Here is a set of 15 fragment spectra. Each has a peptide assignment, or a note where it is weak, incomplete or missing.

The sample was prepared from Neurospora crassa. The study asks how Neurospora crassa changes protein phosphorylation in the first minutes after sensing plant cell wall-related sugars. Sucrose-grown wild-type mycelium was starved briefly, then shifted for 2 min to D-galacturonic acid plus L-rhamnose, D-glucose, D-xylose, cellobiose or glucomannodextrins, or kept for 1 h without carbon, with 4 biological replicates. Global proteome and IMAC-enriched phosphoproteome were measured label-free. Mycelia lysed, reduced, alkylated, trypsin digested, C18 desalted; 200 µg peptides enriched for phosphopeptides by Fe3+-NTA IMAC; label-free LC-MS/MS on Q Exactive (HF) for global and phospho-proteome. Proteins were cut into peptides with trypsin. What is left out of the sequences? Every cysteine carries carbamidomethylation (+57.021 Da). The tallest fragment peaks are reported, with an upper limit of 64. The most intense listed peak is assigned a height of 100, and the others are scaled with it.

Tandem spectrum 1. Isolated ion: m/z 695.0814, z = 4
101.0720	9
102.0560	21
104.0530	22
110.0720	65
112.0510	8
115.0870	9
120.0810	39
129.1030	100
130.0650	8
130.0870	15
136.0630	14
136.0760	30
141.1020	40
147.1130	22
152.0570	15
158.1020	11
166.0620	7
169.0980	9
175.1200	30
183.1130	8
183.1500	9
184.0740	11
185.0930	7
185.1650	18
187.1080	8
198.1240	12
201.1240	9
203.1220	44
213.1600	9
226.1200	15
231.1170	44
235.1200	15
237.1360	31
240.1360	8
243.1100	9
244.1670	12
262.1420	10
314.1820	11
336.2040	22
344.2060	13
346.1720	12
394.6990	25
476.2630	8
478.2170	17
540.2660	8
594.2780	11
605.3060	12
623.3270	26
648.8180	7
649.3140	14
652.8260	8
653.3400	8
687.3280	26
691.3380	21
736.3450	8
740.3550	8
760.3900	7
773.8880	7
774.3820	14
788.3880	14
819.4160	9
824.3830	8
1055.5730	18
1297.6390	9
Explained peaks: imm E at 102.06; imm M at 104.05; imm H at 110.07; b2-H2O at 169.10; y1 at 175.12; b2 at 187.11; y6-CH4SO at 623.33; y6 at 687.33; y7-CH4SO at 760.39; y7 at 824.38
Sequence: VSSKIDVS[Phospho]DKTEELNGAVHPGM[Oxidation]NPR at M+1
How sure: very low, 10%
Competing matches: VSS[Phospho]KIDVSDKTEELNGAVHPGM[Oxidation]NPR at M+1, very low, 5%; VSSKIDVSDKT[Phospho]EELNGAVHPGM[Oxidation]NPR at M+1, very low, 5%
Too few site-determining ions to place the modification firmly.
Neutral mass: 2776.296 Da (M+1 peak)

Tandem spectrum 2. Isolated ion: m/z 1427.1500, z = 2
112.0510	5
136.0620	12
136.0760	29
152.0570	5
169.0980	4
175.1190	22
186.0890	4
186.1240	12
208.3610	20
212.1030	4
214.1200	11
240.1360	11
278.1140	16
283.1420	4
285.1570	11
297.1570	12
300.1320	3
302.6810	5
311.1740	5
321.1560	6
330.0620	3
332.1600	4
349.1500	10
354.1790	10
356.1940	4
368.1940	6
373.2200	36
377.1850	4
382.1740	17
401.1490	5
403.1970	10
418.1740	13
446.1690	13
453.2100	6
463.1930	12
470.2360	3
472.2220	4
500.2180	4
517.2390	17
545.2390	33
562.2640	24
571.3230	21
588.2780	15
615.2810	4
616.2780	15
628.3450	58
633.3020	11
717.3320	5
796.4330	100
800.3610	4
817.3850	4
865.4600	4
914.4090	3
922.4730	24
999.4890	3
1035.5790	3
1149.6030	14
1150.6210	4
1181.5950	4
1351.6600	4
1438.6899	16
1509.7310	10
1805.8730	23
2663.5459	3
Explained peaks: imm Y at 136.08; PA internal at 169.10; y1 at 175.12; b3 at 186.09; NV-CO internal at 186.12; NP internal at 212.10; NV internal at 214.12; YN internal at 278.11; NPA internal at 283.14; NVA internal at 285.16; PAQ internal at 297.16; a4 at 321.16; b4 at 349.15; y3-NH3 at 356.19; PAQA internal at 368.19; y3 at 373.22; YNV internal at 377.19; b5-NH3 at 446.17; b5 at 463.19; b6-NH3 at 545.24; b6 at 562.26; y5 at 571.32; b7-H2O at 615.28; b7-NH3 at 616.28; y6 at 628.35; b7 at 633.30; b8-NH3 at 717.33; y8 at 796.43; b9-H2O at 817.39; y9-H3PO4 at 865.46; y10-H3PO4 at 922.47; y12-H3PO4 at 1149.60; y14-H3PO4 at 1351.66; y15-H3PO4 at 1438.69; y16-H3PO4 at 1509.73; y19-H3PO4 at 1805.87
Sequence: GGAYNVATTNPAQASSDNLGS[Phospho]PAGPTPTR at M+1
How sure: very high, 99%
Matched intensity: 74% | Neutral mass: 2852.285 Da (M+1 peak)

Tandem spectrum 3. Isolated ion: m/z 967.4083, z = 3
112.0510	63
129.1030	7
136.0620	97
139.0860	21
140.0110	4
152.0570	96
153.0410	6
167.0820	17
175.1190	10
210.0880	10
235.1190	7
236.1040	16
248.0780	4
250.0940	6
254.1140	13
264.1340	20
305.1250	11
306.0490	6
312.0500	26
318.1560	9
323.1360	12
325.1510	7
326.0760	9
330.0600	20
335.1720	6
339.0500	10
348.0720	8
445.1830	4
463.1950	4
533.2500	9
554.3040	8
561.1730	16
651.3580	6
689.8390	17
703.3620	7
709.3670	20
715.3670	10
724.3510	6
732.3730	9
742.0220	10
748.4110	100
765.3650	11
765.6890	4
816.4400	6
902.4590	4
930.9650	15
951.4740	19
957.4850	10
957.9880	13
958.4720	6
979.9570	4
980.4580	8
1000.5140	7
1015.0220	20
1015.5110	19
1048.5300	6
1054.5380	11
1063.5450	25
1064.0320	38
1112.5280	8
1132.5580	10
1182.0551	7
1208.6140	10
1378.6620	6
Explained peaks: y1 at 175.12; b4-H3PO4 at 325.15; b3 at 326.08; y6 at 554.30; y7 at 651.36; y8 at 748.41; y20-H3PO4++ at 902.46; y21-H3PO4++ at 930.97; y21++ at 979.96; y21++ M+1 at 980.46; y23-H3PO4++ at 1015.02; y24-H3PO4++ at 1063.55; y24++ at 1112.53
Sequence: ASS[Phospho]PSS[Phospho]PPAGGSTGVSSARPSS[Phospho]PPPPGGAR
How sure: very low, 30%
Competing matches: AS[Phospho]SPSS[Phospho]PPAGGSTGVSSARPSS[Phospho]PPPPGGAR, very low, 10%; ASS[Phospho]PSS[Phospho]PPAGGSTGVSSARPS[Phospho]SPPPPGGAR, very low, 5%; ASS[Phospho]PS[Phospho]SPPAGGSTGVSSARPSS[Phospho]PPPPGGAR, very low, 5%
Too few site-determining ions to place the modification firmly.
Neutral mass: 2899.203 Da

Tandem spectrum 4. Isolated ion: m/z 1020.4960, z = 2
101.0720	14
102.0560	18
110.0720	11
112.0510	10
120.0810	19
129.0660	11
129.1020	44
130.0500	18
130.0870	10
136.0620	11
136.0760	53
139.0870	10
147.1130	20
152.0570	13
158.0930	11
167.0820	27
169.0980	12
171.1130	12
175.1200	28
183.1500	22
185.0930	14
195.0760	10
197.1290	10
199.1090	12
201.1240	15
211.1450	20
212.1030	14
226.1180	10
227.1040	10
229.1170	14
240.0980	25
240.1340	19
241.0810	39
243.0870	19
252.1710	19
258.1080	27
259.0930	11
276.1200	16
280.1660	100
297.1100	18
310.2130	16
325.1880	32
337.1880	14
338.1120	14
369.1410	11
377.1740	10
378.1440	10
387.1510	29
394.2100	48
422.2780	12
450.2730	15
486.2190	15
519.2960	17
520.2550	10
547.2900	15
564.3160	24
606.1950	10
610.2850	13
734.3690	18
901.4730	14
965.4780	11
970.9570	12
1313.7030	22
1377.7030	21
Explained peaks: imm Q at 101.07; y1-H2O at 129.10; y1-NH3 at 130.09; y1 at 147.11; b2 at 171.11; b3-H3PO4 at 240.13; b4-H3PO4 at 337.19; b3 at 338.11; b5-H3PO4 at 450.27; b6-H3PO4 at 564.32; y5 at 610.29; y8-CH4SO at 901.47; y8 at 965.48; y12-CH4SO at 1313.70; y12 at 1377.70
Sequence: VAS[Phospho]PLNPTTLNQLNM[Oxidation]TTK at M+1
How sure: high, 90%
Matched intensity: 22% | Neutral mass: 2038.977 Da (M+1 peak)

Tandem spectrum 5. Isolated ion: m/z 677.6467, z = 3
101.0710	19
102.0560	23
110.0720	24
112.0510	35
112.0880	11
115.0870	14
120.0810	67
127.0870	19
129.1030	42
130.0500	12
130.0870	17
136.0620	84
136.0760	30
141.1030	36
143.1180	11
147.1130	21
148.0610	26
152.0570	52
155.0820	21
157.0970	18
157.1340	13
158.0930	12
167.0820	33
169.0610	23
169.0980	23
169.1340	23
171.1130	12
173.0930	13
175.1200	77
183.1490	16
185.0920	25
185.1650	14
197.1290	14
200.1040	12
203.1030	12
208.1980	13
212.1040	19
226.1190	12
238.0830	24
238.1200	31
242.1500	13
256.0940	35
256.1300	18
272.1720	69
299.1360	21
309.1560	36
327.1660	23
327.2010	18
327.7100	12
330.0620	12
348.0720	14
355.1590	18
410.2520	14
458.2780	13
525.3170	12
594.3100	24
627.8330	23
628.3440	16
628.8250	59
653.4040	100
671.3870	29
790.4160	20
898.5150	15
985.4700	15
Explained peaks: nothing assigned
Sequence: no peptide assigned
Neutral mass: 2029.918 Da

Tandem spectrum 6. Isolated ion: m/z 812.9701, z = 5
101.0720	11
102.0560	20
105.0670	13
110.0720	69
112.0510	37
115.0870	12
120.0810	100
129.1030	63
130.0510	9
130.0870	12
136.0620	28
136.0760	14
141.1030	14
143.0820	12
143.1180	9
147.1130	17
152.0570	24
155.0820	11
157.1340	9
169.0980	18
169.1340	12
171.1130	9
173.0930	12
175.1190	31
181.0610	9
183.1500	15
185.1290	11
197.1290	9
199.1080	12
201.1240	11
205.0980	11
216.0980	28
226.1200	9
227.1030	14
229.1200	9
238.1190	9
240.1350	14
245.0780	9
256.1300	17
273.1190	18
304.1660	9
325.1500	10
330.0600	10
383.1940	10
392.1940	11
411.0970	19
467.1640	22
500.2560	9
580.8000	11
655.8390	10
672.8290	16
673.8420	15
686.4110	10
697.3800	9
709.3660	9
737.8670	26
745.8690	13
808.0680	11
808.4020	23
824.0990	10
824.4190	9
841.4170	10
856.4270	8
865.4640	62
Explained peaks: imm E at 102.06; imm H at 110.07; imm F at 120.08; b3++ at 173.09; y1 at 175.12; y4-NH3++ at 226.12; b2-H2O at 240.14; PSTP internal at 383.19; y12++ at 580.80; y13++ at 673.84; y7 at 697.38; y14++ at 709.37; y15++ at 737.87; y26+++ at 841.42; y9 at 865.46
Sequence: KESFASTSM[Oxidation]S[Phospho]PTTSHPSTPAVDSGVGAWGTHPAASAVHGR at M+1
How sure: very low, 20%
Competing matches: KESFAS[Phospho]TSM[Oxidation]SPTTSHPSTPAVDSGVGAWGTHPAASAVHGR at M+1, very low, 5%; KESFASTSM[Oxidation]SPTTSHPST[Phospho]PAVDSGVGAWGTHPAASAVHGR at M+1, very low, 5%; KES[Phospho]FASTSM[Oxidation]SPTTSHPSTPAVDSGVGAWGTHPAASAVHGR at M+1, very low, 5%
Too few site-determining ions to place the modification firmly.
Neutral mass: 4059.814 Da (M+1 peak)

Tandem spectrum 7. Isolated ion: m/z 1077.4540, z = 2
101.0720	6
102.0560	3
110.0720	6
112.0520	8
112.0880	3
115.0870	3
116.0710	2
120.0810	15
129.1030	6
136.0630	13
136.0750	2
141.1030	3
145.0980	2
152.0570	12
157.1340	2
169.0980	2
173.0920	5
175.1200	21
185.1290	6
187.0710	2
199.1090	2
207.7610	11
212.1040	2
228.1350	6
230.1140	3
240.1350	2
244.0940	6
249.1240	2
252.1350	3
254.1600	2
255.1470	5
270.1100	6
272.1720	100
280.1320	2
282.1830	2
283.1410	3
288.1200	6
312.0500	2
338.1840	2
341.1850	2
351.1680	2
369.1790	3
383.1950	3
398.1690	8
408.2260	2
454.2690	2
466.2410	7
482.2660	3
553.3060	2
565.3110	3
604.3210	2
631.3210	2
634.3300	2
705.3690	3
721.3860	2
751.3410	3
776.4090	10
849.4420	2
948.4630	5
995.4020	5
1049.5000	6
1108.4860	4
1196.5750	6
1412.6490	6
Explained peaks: imm Q at 101.07; imm R-NH3 at 112.09; imm F at 120.08; imm Y at 136.08; a2 at 145.10; b2 at 173.09; y1 at 175.12; AGV internal at 228.14; DAG internal at 244.09; b3-H2O at 270.11; b3 at 288.12; y2 at 338.18; b5-H2O at 398.17; y3 at 466.24; y4 at 565.31; y5-H3PO4 at 634.33; y6-H3PO4 at 705.37; y7-H3PO4 at 776.41; y9-H3PO4 at 948.46; y10-H3PO4 at 1049.50; y11-H3PO4 at 1196.58; y13-H3PO4 at 1412.65
Sequence: TADAGVQTDFTGDAAS[Phospho]VQYR at M+1
How sure: high, 85%
Matched intensity: 36% | Neutral mass: 2152.893 Da (M+1 peak)

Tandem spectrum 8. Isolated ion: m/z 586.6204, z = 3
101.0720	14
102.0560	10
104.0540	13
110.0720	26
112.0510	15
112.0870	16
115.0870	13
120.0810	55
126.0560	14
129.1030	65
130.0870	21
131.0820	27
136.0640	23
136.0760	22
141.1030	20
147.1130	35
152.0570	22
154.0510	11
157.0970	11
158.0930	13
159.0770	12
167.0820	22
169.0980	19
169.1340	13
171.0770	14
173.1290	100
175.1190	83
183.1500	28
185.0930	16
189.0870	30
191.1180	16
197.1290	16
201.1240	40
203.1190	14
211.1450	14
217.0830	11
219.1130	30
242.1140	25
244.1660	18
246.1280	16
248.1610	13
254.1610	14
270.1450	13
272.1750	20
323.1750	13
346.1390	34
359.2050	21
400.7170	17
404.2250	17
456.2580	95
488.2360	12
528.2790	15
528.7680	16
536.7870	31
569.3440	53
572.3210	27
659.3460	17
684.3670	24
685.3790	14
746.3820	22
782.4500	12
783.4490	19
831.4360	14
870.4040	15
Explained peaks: imm Q at 101.07; imm R-NH3 at 112.09; y1-NH3 at 158.09; a2 at 173.13; y1 at 175.12; b2 at 201.12; b3-H2O at 270.15; y3 at 404.23; y5-H3PO4 at 572.32; y6-H3PO4 at 659.35; y7-H3PO4 at 746.38
Sequence: SISLAPSSGLSSS[Phospho]VQTR at M+1
How sure: very low, 25%
Neutral mass: 1756.839 Da (M+1 peak)

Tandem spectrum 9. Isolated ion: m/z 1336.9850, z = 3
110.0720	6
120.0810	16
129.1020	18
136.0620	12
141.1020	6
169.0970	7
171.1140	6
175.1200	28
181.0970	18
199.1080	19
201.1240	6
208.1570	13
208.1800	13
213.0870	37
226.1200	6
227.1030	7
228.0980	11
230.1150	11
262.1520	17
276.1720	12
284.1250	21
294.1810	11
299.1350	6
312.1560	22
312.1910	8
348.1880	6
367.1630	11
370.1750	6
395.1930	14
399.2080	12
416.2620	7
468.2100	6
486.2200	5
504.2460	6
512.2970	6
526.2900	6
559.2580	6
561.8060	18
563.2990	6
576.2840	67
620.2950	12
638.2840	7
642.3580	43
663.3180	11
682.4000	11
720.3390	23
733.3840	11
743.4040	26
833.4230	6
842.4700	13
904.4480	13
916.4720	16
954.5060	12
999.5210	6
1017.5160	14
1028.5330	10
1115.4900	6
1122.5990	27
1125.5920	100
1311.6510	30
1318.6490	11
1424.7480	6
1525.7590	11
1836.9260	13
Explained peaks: imm F at 120.08; AP-CO internal at 141.10; AP internal at 169.10; LG internal at 171.11; y1 at 175.12; TP-H2O internal at 181.10; TP internal at 199.11; TV internal at 201.12; b3-H2O++ at 213.09; PE internal at 227.10; b2 at 276.17; PEG internal at 284.13; ITP-H2O internal at 294.18; PDV internal at 312.16; ITP internal at 312.19; y3 at 416.26; PEGTT internal at 486.22; PDVTL internal at 526.29; y10++ at 563.30; y5 at 642.36; y6 at 743.40; y7 at 842.47; b8-H3PO4 at 916.47; y18++ at 954.51; b9-H3PO4 at 1017.52; y9 at 1028.53; b9 at 1115.49; y10 at 1125.59; y12 at 1311.65; y13 at 1424.75; y14 at 1525.76; y17 at 1836.93
Sequence: FKS[Phospho]TVEEITPEGTTSTPTIAPDVTLGEPGEVTPEQLR at M+2
How sure: very low, 35%
Competing matches: FKST[Phospho]VEEITPEGTTSTPTIAPDVTLGEPGEVTPEQLR at M+2, very low, 30%; FKSTVEEIT[Phospho]PEGTTSTPTIAPDVTLGEPGEVTPEQLR at M+2, very low, 10%; FKSTVEEITPEGTTST[Phospho]PTIAPDVTLGEPGEVTPEQLR at M+2, very low, 5%
Too few site-determining ions to place the modification firmly.
Neutral mass: 4007.933 Da (M+2 peak)

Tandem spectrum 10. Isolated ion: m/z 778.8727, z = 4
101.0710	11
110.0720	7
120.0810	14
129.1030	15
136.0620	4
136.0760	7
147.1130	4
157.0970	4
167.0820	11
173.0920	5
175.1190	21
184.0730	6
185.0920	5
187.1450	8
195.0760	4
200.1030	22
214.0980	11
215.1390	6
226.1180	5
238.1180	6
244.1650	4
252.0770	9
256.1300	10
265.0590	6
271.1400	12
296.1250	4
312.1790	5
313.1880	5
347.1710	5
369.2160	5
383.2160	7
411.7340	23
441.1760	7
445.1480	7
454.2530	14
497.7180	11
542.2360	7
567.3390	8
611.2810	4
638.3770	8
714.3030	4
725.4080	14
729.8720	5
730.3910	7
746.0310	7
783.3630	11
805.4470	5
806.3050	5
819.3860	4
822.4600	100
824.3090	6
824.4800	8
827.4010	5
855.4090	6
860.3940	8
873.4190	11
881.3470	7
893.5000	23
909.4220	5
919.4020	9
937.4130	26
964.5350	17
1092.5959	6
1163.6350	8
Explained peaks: imm Q at 101.07; imm H at 110.07; imm Y at 136.08; PS-CO internal at 157.10; PS-H2O internal at 167.08; TA internal at 173.09; y1 at 175.12; PS internal at 185.09; TI-CO internal at 187.15; AQ internal at 200.10; TI internal at 215.14; APS-H2O internal at 238.12; APS internal at 256.13; PS[Phospho] internal at 265.06; AQA internal at 271.14; y2 at 312.18; b3-CH4SO at 313.19; PSAI internal at 369.22; y3 at 383.22; y8++ at 411.73; y4 at 454.25; y5 at 567.34; y6 at 638.38; y7 at 725.41; y8 at 822.46; b9-CH4SO at 873.42; y9 at 893.50; a9 at 909.42; b9-H2O at 919.40; b9 at 937.41; y10 at 964.54; y11 at 1092.60; y12 at 1163.64
Sequence: KTM[Oxidation]MDGGSLPS[Phospho]PTYTATIAQAAPSAIAAHR at M+1
How sure: low, 50%
Competing matches: KTM[Oxidation]MDGGSLPSPT[Phospho]YTATIAQAAPSAIAAHR at M+1, very low, 10%; KTM[Oxidation]MDGGSLPSPTYT[Phospho]ATIAQAAPSAIAAHR at M+1, very low, 10%; KTMM[Oxidation]DGGSLPSPTYTAT[Phospho]IAQAAPSAIAAHR at M+1, very low, 5%
Too few site-determining ions to place the modification firmly.
Neutral mass: 3111.462 Da (M+1 peak)

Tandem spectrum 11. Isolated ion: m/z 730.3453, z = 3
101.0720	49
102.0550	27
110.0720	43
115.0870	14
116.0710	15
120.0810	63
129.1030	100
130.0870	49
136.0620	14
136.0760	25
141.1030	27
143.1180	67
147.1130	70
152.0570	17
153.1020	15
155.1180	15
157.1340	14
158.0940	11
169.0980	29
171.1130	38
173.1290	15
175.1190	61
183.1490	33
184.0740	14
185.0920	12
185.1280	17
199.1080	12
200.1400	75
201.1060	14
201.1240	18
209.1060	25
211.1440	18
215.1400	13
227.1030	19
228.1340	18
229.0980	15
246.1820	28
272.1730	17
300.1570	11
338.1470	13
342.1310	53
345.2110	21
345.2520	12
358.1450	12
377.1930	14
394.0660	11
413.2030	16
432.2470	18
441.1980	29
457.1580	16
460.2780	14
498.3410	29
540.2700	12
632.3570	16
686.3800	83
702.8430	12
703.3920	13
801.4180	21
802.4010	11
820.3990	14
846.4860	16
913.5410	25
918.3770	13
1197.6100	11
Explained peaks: imm Q at 101.07; imm E at 102.06; imm H at 110.07; y2-NH3++ at 116.07; y1-H2O at 129.10; y1-NH3 at 130.09; y1 at 147.11; b2 at 209.11; y3 at 345.21; PME internal at 358.15; b4-H3PO4 at 377.19; LSDP internal at 413.20; y4 at 432.25; b4-H2O at 457.16; y7-NH3 at 686.38; y7 at 703.39; b8-H3PO4 at 820.40; y9 at 913.54; b8 at 918.38
Sequence: AHS[Phospho]VQLSDPMEPLSLASPTK at M+1
How sure: low, 50%
Competing matches: AHSVQLS[Phospho]DPMEPLSLASPTK at M+1, very low, 20%
Too few site-determining ions to place the modification firmly.
Neutral mass: 2188.014 Da (M+1 peak)

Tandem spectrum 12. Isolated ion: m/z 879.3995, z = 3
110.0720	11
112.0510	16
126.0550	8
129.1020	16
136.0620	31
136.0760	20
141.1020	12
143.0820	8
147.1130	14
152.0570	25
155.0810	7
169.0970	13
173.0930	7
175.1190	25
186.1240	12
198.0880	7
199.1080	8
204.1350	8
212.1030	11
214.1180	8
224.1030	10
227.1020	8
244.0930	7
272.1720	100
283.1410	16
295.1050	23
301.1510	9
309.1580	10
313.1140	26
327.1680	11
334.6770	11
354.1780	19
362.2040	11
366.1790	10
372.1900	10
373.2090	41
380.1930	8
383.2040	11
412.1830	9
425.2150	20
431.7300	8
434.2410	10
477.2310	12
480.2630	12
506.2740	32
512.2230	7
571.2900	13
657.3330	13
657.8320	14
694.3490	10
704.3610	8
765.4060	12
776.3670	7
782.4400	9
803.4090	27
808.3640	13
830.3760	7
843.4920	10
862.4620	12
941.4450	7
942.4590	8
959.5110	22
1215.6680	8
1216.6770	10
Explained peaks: imm Y at 136.08; b2-H2O at 155.08; b2 at 173.09; y1 at 175.12; y7++ at 334.68; y8++ at 383.20; y9++ at 431.73; y10++ at 480.26; y6 at 571.29; y8 at 765.41; y9 at 862.46; b10 at 942.46; y10 at 959.51
Sequence: TATPNTPASTSNMAS[Phospho]YPPPPPNGAGR at M+2
How sure: low, 45%
Competing matches: TATPNTPASTSNMASY[Phospho]PPPPPNGAGR at M+2, very low, 20%; TATPNTPASTS[Phospho]NMASYPPPPPNGAGR at M+2, very low, 10%; TATPNT[Phospho]PASTSNMASYPPPPPNGAGR at M+2, very low, 5%
Too few site-determining ions to place the modification firmly.
Neutral mass: 2635.177 Da (M+2 peak)

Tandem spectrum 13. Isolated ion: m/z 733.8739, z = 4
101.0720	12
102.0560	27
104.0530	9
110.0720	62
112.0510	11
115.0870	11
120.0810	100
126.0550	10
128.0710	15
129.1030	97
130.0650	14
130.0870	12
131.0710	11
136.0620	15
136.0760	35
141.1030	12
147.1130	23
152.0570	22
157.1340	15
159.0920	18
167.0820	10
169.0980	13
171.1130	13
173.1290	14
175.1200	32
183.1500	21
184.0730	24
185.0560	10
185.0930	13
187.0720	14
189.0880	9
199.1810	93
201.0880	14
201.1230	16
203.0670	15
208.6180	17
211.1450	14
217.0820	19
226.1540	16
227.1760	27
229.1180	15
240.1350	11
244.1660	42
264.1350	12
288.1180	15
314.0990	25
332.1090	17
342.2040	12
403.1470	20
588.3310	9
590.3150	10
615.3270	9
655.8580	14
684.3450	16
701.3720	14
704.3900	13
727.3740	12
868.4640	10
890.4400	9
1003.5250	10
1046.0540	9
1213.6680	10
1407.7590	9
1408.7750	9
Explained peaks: imm E at 102.06; imm H at 110.07; y1-H2O at 129.10; y1-NH3 at 130.09; imm Y at 136.08; y1 at 147.11; a2 at 199.18; y2-H2O at 226.15; b2 at 227.18; y2 at 244.17; SEA internal at 288.12; DSE-H2O internal at 314.10; DSE internal at 332.11; b3 at 342.20; DSEA internal at 403.15; y6 at 590.32; y12++ at 655.86; y13++ at 704.39; y7 at 727.37; y8 at 890.44; y9 at 1003.53; y20-H3PO4++ at 1046.05; y11 at 1213.67; y13 at 1407.76
Sequence: ILDSEALSGDARKS[Phospho]PPPILYHTSGTPK at M+2
How sure: low, 60%
Competing matches: ILDSEALS[Phospho]GDARKSPPPILYHTSGTPK at M+2, very low, 25%
Too few site-determining ions to place the modification firmly.
Neutral mass: 2931.466 Da (M+2 peak)

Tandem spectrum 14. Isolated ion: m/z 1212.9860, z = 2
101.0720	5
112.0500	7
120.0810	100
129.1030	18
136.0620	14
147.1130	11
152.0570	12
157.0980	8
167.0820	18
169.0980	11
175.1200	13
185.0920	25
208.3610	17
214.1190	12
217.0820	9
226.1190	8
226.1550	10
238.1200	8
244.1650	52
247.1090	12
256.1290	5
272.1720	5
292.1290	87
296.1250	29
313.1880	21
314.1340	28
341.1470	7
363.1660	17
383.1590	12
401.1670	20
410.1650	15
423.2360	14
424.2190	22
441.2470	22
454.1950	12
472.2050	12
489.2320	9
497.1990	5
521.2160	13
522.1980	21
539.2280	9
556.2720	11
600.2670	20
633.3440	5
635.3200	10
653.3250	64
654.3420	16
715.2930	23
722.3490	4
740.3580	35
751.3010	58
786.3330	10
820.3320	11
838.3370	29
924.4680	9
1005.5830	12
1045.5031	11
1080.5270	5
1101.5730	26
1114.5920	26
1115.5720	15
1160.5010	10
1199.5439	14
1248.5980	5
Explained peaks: imm Q at 101.07; imm F at 120.08; y1-H2O at 129.10; y1 at 147.11; PS-CO internal at 157.10; PS-H2O internal at 167.08; AP internal at 169.10; PS internal at 185.09; SE internal at 217.08; y2-H2O at 226.16; APS-H2O internal at 238.12; y2 at 244.17; APS internal at 256.13; b3 at 292.13; PSE-H2O internal at 296.13; y3-H3PO4 at 313.19; PSE internal at 314.13; PDQ internal at 341.15; b4 at 363.17; PSES internal at 401.17; y4-H3PO4 at 441.25; PSESA internal at 472.21; y4-H2O at 521.22; y4-NH3 at 522.20; y4 at 539.23; y5-H3PO4 at 556.27; y6-H3PO4 at 653.33; y7-H3PO4 at 740.36; y6 at 751.30; y7-H2O at 820.33; y7 at 838.34; y9-H3PO4 at 924.47
Sequence: SGFAPSESAQDAS[Phospho]SALSPDQS[Phospho]PK at M+1
How sure: very low, 35%
Competing matches: SGFAPSESAQDASS[Phospho]ALSPDQS[Phospho]PK at M+1, very low, 35%; SGFAPSES[Phospho]AQDASSALSPDQS[Phospho]PK at M+1, very low, 10%; SGFAPS[Phospho]ESAQDASSALSPDQS[Phospho]PK at M+1, very low, 10%
Too few site-determining ions to place the modification firmly.
Neutral mass: 2423.957 Da (M+1 peak)

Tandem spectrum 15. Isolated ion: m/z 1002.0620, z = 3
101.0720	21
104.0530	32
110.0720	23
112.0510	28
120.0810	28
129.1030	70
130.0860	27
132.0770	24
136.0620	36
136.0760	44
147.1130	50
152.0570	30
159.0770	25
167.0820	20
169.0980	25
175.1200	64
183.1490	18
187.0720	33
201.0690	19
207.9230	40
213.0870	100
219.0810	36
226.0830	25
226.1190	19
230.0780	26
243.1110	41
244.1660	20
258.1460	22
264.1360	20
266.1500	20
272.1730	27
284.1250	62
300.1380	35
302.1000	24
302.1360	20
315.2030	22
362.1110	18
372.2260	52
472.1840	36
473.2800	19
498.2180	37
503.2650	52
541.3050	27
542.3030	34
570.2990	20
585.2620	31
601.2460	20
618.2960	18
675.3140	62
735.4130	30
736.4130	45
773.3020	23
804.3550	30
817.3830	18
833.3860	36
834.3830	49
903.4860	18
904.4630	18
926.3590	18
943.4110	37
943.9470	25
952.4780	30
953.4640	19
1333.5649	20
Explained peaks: imm Q at 101.07; imm M at 104.05; y1-H2O at 129.10; y1-NH3 at 130.09; y1 at 147.11; b2-NH3 at 226.08; b2 at 243.11; PDA internal at 284.13; GED internal at 302.10; y3-H3PO4 at 315.20; y4-H3PO4 at 372.23; b4 at 472.18; y5-H3PO4 at 503.27; b5 at 585.26; y5 at 601.25; y6-H3PO4 at 618.30; y7-H3PO4 at 675.31; y7 at 773.30; y8-H3PO4 at 804.36; b8-NH3 at 926.36; y13-H3PO4 at 1333.56
Sequence: NQNDIEDNPDAVDMGEDDLEGDMGS[Phospho]VK at M+2
How sure: high, 85%
Matched intensity: 36% | Neutral mass: 3003.164 Da (M+2 peak)